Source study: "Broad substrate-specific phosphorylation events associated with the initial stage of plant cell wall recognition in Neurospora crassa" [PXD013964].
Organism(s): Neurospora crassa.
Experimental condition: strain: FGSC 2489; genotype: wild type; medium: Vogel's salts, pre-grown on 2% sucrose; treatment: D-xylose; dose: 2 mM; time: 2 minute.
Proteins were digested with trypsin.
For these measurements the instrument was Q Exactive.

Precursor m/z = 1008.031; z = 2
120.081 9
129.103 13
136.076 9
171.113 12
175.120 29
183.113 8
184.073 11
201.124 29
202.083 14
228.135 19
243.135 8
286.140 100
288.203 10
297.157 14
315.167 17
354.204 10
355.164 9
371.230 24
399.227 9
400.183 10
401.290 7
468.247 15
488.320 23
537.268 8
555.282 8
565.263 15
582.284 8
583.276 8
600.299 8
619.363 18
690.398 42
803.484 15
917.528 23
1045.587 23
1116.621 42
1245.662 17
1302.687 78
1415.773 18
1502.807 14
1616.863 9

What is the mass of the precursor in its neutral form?
2014.047 Da, found by subtracting 1.00728 from the m/z and multiplying the difference by 2.

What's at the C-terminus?
That is arginine (R).

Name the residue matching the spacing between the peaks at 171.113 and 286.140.
The two peaks differ by 115.027; this matches aspartate (D), residue mass 115.027.

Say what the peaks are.
b2 at 171.11; y1 at 175.12; SL-H2O internal at 183.11; NS-H2O internal at 184.07; SL internal at 201.12; NS internal at 202.08; IN internal at 228.14; b3 at 286.14; y2 at 288.20; INS-H2O internal at 297.16; INS internal at 315.17; a4 at 371.23; b4 at 399.23; GDIN internal at 400.18; y3 at 401.29; y4 at 488.32; b6-H2O at 582.28; b6-NH3 at 583.28; b6 at 600.30; y5 at 619.36; y6 at 690.40; y7 at 803.48; y8 at 917.53; y9 at 1045.59; y10 at 1116.62; y11 at 1245.66; y12 at 1302.69; y13 at 1415.77; y14 at 1502.81; y15 at 1616.86

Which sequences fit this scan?
LGDINSLGEAQNIAMSLLR
Confidence in the match: 99%
Alternative assignments: -

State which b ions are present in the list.
b2, b3, b4 and b6.

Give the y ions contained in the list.
y1, y2, y3, y4, y5, y6, y7, y8, y9, y10, y11, y12, y13, y14 and y15.

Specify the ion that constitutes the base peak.
It is b3 at m/z 286.140: the first 3 residues (LGD), charge 1+.

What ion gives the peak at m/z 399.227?
m/z 399.227 is due to b4, that is, the first 4 residues (LGDI), charge 1+.